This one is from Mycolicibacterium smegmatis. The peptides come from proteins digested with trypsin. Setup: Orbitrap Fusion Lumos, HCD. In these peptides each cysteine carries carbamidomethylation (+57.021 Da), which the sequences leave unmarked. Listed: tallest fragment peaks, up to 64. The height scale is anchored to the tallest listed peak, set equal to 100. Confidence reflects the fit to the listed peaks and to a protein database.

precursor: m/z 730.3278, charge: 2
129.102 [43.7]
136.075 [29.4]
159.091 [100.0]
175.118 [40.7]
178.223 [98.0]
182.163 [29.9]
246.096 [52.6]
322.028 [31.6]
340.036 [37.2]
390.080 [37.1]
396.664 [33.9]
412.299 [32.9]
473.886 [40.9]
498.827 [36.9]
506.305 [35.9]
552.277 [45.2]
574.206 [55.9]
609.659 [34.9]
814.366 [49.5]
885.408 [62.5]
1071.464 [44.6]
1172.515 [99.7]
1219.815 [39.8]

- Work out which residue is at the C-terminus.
  Arginine (R)

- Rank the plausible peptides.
  WTTGEAFDDYVR
Posterior probability: 0.99
Alternative assignments: none in contention

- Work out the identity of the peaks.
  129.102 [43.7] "none"
136.075 [29.4] "imm. Y"
159.091 [100.0] "imm. W"
175.118 [40.7] "y(1)"
178.223 [98.0] "none"
182.163 [29.9] "none"
246.096 [52.6] "none"
322.028 [31.6] "none"
340.036 [37.2] "none"
390.080 [37.1] "none"
396.664 [33.9] "none"
412.299 [32.9] "none"
473.886 [40.9] "none"
498.827 [36.9] "none"
506.305 [35.9] "none"
552.277 [45.2] "y(4)"
574.206 [55.9] "none"
609.659 [34.9] "none"
814.366 [49.5] "y(6)"
885.408 [62.5] "y(7)"
1071.464 [44.6] "y(9)"
1172.515 [99.7] "y(10)"
1219.815 [39.8] "none"

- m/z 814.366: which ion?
  The peak at m/z 814.366 belongs to y(6), i.e. the last 6 residues (FDDYVR), charge 1+.

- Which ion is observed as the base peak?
  m/z 159.091 corresponds to imm. W, i.e. the immonium ion of tryptophan.

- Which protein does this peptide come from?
  NAD-dependent epimerase/dehydratase (MSMEI_0922, I7FXC1), residues 335 to 346; number of other genes with the same peptide: 1.

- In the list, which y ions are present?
  y1, y4, y6, y7, y9 and y10.